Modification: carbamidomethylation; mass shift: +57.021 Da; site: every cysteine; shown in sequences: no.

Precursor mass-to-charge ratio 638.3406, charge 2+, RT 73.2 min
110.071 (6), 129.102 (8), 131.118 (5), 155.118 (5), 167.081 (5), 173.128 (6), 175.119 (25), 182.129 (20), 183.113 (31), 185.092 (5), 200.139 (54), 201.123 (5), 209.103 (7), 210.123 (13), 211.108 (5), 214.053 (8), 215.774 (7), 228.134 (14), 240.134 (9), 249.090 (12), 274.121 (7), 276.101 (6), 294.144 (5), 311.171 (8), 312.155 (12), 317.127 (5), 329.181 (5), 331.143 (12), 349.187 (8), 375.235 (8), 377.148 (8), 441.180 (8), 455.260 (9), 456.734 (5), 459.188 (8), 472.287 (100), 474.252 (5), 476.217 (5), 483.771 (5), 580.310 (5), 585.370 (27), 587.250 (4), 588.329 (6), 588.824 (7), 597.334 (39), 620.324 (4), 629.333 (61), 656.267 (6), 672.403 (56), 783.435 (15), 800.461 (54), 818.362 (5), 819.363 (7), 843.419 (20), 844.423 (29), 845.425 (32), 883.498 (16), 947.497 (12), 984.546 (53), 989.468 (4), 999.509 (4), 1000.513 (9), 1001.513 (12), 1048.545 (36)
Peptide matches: {"QVTM[Oxidation]QSLPSIR": 0.99}
Modified residues: oxidation on M4
Error: +1.1 ppm
Matched intensity: 68%
Cleavages seen: 8 of 10
Stretches of unproven order: Q1-V2, S9-I10
Fragment matches:
- 175.119: y1 +R
- 375.235: y3 +SI
- 472.287: y4 +P
- 585.370: y5 +L
- 672.403: y6 +S
- 800.461: y7 +Q
- 947.497: y8 +M[Oxidation]
- 474.252: y8^2
- 1048.545: y9 +T
- 228.134: b2 +QV
- 329.181: b3 +T
- 476.217: b4 +M[Oxidation]
- 455.260: y4-17
- 783.435: y7-17
- 883.498: y8-64
- 984.546: y9-64
- 210.123: b2-18
- 211.108: b2-17
- 311.171: b3-18
- 312.155: b3-17
- 459.188: b4-17
- 587.250: b5-17
- 200.139: a2
- 629.333: parent-18^2
- 167.081: internal-PS-18
- 173.128: internal-VT-28
- 183.113: internal-VT-18
- 185.092: internal-PS
- 201.123: internal-VT
- 249.090: internal-TM[Oxidation]
- 276.101: internal-M[Oxidation]Q
- 377.148: internal-TM[Oxidation]Q

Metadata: Sample details: organism: microbial mat metagenome (Epsilon- and Gammaproteobacteria); material: filamentous microbial biofilm; setting: shallow-water marine gas vent, about 3 m depth; extract: total protein, Laemmli buffer and urea, in-gel trypsin digest; method: label-free nanoLC-MS/MS, C18, Q Exactive HF, data-dependent acquisition. The sample was digested using trypsin.